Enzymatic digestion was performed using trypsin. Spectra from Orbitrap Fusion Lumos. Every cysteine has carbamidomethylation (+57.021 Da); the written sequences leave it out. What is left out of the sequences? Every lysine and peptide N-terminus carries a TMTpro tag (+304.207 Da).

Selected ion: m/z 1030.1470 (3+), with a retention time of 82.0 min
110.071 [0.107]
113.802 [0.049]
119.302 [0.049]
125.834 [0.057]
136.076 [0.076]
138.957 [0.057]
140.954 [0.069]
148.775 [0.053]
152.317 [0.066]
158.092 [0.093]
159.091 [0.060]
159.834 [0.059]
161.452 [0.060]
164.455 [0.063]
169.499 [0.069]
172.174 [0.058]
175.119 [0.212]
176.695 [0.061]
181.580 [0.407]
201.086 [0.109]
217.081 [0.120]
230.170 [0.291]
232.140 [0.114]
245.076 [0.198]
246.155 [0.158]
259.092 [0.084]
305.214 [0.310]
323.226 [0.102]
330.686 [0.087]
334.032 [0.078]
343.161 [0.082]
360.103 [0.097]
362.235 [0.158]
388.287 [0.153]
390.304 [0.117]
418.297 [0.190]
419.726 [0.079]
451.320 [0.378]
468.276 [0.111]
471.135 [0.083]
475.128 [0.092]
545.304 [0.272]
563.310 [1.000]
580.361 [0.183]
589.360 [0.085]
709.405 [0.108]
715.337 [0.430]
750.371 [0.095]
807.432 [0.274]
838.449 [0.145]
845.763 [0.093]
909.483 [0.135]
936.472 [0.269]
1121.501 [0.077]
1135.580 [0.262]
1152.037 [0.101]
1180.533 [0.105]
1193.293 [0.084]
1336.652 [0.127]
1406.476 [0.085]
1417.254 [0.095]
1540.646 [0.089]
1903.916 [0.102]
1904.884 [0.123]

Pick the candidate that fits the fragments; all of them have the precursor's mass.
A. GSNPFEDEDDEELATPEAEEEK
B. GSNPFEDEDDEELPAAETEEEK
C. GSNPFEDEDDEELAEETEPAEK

A, that is, GSNPFEDEDDEELATPEAEEEK. Matched b and y fragment ions: 12 for A, 10 for B and 7 for C.

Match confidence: near certain
Interpreted peaks: 305.21: tag ion, 360.10: int DED, 362.24: b1, 419.73: y4²⁺, 451.32: y1, 475.13: int DEDD, 545.30: b3-H2O, 563.31: b3, 580.36: y2, 709.41: y3, 807.43: b5, 838.45: y4, 909.48: y5, 936.47: b6, 1135.58: y7, 1180.53: b8